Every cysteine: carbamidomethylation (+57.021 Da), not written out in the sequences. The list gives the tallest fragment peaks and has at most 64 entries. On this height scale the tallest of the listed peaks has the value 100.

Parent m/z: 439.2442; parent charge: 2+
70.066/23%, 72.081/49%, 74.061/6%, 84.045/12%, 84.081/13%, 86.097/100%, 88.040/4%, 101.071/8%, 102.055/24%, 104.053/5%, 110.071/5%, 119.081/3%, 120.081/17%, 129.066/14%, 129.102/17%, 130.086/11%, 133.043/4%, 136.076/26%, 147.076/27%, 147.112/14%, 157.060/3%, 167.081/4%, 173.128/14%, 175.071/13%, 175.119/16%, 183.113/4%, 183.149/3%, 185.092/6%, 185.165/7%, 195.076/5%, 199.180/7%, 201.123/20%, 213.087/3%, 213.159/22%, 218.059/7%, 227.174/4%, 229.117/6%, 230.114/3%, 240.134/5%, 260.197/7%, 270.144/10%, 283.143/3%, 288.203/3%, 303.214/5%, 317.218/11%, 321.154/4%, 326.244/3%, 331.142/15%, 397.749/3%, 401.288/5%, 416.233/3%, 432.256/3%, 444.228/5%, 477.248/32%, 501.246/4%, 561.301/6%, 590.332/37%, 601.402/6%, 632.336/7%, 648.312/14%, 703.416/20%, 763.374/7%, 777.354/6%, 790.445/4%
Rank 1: SSLLCGLK [firm, 99%]
Molecular formula: C37H68N10O12S
Precursor error: -0.0 ppm
Matched intensity: 45%
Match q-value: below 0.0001
Order taken from the database: none
Annotated peaks:
70.066/23% "none", 72.081/49% "none", 74.061/6% "none", 84.045/12% "none", 84.081/13% "imm K-NH3", 86.097/100% "imm L/I", 88.040/4% "none", 101.071/8% "none", 102.055/24% "none", 104.053/5% "none", 110.071/5% "none", 119.081/3% "none", 120.081/17% "none", 129.066/14% "none", 129.102/17% "y1-H2O", 130.086/11% "y1-NH3", 133.043/4% "imm C(cam)", 136.076/26% "none", 147.076/27% "a2", 147.112/14% "y1", 157.060/3% "b2-H2O", 167.081/4% "none", 173.128/14% "none", 175.071/13% "b2", 175.119/16% "none", 183.113/4% "none", 183.149/3% "none", 185.092/6% "none", 185.165/7% "none", 195.076/5% "none", 199.180/7% "none", 201.123/20% "none", 213.087/3% "none", 213.159/22% "none", 218.059/7% "none", 227.174/4% "none", 229.117/6% "none", 230.114/3% "none", 240.134/5% "none", 260.197/7% "y2", 270.144/10% "b3-H2O", 283.143/3% "none", 288.203/3% "none", 303.214/5% "none", 317.218/11% "y3", 321.154/4% "none", 326.244/3% "none", 331.142/15% "internal-LCG", 397.749/3% "none", 401.288/5% "none", 416.233/3% "none", 432.256/3% "none", 444.228/5% "internal-LLCG", 477.248/32% "y4", 501.246/4% "none", 561.301/6% "none", 590.332/37% "y5", 601.402/6% "none", 632.336/7% "none", 648.312/14% "none", 703.416/20% "y6", 763.374/7% "none", 777.354/6% "none", 790.445/4% "y7"
Likely co-fragmented peptide: DPLTQMAEEKR/3 at m/z 439.89, with 175.119 = y1; 213.087 = b2; 303.214 = y2; 432.256 = y3; 561.301 = y4; 632.336 = y5; 763.374 = y6

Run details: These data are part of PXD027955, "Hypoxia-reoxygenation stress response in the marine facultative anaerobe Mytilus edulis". Organism(s): Mytilus edulis. Conditions of this sample: material: digestive gland mitochondria; extract: phosphoprotein enrichment; treatment: hypoxia-reoxygenation (10 min anoxia, 15 min reoxygenation). Digestion protease: trypsin. Note that the instrument was Q Exactive.